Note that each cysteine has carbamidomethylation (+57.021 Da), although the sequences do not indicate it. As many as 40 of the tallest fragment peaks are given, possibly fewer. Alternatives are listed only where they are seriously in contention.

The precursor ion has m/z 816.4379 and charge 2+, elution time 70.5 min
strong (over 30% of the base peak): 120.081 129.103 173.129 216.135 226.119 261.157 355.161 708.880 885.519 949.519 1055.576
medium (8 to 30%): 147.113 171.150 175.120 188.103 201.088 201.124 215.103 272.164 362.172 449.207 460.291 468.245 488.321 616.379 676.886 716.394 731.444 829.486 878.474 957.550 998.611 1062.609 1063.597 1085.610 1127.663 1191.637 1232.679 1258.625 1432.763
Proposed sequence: VDFSKPEIAAAEINK (prob. 99%)
Elemental formula: C73H118N18O24; Calculated monoisotopic mass: 1630.8566 Da; Mass error: +2.8 ppm; Intensity explained: 35%; Precursor neutral mass: 1630.861 Da; Peptide ends: one end was not made by the enzyme
Marked peaks:
120.081 → imm. F
129.103 → y1-H2O
147.113 → y1
215.103 → b2
261.157 → y2
362.172 → b3
449.207 → b4
716.394 → y7
829.486 → y8
1055.576 → y10
1258.625 → b12

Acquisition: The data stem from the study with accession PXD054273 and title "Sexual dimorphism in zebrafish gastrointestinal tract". Organism(s): Danio rerio. Experimental condition: material: gastrointestinal tract. Digestion was done with trypsin. Acquisition: HCD on Q Exactive HF.